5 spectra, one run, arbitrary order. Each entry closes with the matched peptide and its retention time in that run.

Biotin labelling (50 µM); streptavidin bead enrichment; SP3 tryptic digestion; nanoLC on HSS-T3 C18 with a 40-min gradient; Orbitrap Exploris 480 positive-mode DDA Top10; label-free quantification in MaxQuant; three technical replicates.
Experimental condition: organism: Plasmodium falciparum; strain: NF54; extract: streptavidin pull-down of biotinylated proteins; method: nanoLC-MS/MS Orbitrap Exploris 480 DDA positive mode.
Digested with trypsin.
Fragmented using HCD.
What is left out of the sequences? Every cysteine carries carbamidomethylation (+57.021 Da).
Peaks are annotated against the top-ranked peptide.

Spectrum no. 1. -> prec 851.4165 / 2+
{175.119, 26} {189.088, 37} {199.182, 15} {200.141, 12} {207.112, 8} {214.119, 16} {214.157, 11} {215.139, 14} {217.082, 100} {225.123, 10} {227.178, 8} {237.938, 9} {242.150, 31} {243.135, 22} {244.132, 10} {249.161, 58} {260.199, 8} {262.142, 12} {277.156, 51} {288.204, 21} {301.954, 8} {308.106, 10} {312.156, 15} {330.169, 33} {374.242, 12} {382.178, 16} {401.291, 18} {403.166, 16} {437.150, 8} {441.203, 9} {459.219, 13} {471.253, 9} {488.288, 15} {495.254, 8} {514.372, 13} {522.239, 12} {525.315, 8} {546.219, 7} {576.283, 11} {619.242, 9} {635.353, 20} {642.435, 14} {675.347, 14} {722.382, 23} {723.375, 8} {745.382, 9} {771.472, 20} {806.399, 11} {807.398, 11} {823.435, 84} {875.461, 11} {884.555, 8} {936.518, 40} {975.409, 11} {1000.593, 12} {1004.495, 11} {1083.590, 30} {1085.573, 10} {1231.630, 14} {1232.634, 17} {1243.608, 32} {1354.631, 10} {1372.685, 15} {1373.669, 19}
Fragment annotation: y2+ +LK (260.199), y3+ +N (374.242), y4+ +N (488.288), y5+ +F (635.353), y6+ +S (722.382), y7+ +T (823.435), y8+ +I (936.518), y9+ +F (1083.590), y10+ +C (1243.608), b2+ +SE (217.082), b3+ +L (330.169), b5+ +EC (619.242), y4-NH3+ (471.253), y7-NH3+ (806.399), y11-H2O+ (1354.631), b3-H2O+ (312.156), b4-H2O+ (441.203), a2+ (189.088), int IT (215.139), int EL-H2O (225.123), int EL (243.135), int CF (308.106), int LEC (403.166), int ECF (437.150), int CFIT (522.239), y7-NH3+ M+1 (807.398)
Suggested sequence: SELECFITSFNNLK 99%
Retention time: 39.8 min

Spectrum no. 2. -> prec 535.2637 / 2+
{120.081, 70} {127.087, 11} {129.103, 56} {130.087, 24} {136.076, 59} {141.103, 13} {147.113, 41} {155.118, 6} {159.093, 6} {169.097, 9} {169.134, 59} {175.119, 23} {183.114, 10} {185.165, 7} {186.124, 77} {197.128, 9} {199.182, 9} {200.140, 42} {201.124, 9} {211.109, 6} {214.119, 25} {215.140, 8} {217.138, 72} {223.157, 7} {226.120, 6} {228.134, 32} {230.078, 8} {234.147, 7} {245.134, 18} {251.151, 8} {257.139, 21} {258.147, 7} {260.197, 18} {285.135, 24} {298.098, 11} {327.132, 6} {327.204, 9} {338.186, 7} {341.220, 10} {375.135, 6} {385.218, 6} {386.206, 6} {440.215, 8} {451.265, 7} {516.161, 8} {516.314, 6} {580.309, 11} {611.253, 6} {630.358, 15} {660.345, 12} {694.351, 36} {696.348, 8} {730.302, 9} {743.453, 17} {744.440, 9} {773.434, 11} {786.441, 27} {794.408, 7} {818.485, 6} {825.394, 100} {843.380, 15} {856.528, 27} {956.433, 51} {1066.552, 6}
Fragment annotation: y1+ +R (175.119), y2+ +Y (338.186), y3+ +I (451.265), y4+ +E (580.309), y5+ +N (694.351), y6+ +M (825.394), y7+ +M (956.433), b2+ +IM (245.134), a2+ (217.138), int MNE (375.135), Y immonium (136.076)
Suggested sequence: IMMNEIYR 99%
Retention time: 26.2 min

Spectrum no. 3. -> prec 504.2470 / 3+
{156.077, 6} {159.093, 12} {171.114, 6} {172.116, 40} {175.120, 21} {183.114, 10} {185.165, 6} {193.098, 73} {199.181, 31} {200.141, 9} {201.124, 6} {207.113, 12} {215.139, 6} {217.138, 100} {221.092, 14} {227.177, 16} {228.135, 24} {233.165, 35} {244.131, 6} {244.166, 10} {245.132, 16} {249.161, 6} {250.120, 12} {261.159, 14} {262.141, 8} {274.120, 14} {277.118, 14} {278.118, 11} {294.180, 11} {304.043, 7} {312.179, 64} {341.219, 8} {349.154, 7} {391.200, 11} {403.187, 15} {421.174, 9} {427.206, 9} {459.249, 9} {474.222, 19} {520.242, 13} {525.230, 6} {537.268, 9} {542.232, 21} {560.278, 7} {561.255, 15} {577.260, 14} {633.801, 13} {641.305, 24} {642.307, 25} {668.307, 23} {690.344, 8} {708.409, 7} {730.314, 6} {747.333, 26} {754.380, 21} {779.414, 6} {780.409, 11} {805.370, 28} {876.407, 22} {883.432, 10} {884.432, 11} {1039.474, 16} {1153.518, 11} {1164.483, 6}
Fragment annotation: y2+ +FK (294.180), y4+ +EN (537.268), y5+ +M (668.307), y6+ +H (805.370), y6++ (403.187), y7+ +A (876.407), y8+ +Y (1039.474), y8++ (520.242), y9+ +N (1153.518), y9++ (577.260), y10++ +L (633.801), y11++ +L (690.344), b2+ +ML (245.132), y3-NH3+ (391.200), a2+ (217.138), int LLN (341.219), int NYA (349.154)
Suggested sequence: MLLNYAHMENFK 99%
Retention time: 29.4 min

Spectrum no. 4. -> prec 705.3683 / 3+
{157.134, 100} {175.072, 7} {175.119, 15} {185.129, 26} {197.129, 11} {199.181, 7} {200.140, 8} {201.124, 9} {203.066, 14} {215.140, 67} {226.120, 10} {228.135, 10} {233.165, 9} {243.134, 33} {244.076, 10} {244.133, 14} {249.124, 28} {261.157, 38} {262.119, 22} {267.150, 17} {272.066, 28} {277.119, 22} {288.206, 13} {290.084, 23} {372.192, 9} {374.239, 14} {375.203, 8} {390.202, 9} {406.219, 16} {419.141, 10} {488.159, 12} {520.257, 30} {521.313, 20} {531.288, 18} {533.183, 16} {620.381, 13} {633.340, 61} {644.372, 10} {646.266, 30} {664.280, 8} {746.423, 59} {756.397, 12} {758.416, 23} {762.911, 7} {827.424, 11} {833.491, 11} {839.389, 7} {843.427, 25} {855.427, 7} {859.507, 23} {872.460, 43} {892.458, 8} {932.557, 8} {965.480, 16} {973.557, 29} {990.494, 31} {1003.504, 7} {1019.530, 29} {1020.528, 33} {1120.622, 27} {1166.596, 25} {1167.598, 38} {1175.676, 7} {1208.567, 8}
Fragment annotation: y2+ +NK (261.157), y3+ +I (374.239), y4+ +F (521.313), y5+ +V (620.381), y7+ +NV (833.491), y8+ +V (932.557), y10+ +DK (1175.676), y13++ +DYA (762.911), y14++ +E (827.424), y16++ +FE (965.480), b2+ +AI (185.129), y2-NH3+ (244.133), a2+ (157.134), int FIN (375.203)
Suggested sequence: AIFEEDYADKVNVVFINK 99%
Probable second peptide in the scan: EIFFNNINELR/2 at m/z 704.87, with y1+ (175.119), b2+ (243.134), y2+ (288.206), b3+ (390.202), y4+ (531.288), y5+ (644.372), y6+ (758.416), y7+ (872.460), y8+ (1019.530), y9+ (1166.596)
Retention time: 34.3 min

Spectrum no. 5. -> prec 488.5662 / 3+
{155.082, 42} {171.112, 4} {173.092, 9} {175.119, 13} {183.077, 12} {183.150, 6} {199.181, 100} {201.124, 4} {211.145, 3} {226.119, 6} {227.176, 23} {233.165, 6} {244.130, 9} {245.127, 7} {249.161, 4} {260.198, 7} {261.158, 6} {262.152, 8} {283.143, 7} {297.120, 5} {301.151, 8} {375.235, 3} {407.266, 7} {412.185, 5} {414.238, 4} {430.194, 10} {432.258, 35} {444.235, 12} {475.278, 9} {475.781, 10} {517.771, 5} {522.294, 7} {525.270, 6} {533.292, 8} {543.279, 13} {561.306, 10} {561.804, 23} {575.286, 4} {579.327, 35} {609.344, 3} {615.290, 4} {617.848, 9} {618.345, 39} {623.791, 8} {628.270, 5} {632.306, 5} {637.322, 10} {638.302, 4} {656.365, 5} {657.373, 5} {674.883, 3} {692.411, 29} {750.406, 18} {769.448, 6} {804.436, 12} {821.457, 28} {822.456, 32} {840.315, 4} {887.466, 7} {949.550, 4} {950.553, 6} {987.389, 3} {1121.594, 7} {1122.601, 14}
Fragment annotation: y2+ +LK (260.198), y3+ +F (407.266), y4+ +D (522.294), y5+ +D (637.322), y6+ +L (750.406), y7+ +H (887.466), y7++ (444.235), y8++ +F (517.771), y9++ +D (575.286), y10++ +N (632.306), y10-NH3++ (623.791), b2-H2O+ (183.077), b3-H2O+ (297.120), a2+ (173.092)
Suggested sequence: EANDFHLDDFLK 99%
Probable second peptide in the scan: LIIGDKEIFGISR/3 at m/z 487.62, with y1+ (175.119), b2+ (227.176), y2+ (262.152), y3+ (375.235), y4+ (432.258), y5+ (579.327), y6+ (692.411), b7+ (769.448), y7+ (821.457), y8+ (949.550), y10+ (1121.594)
Retention time: 33.6 min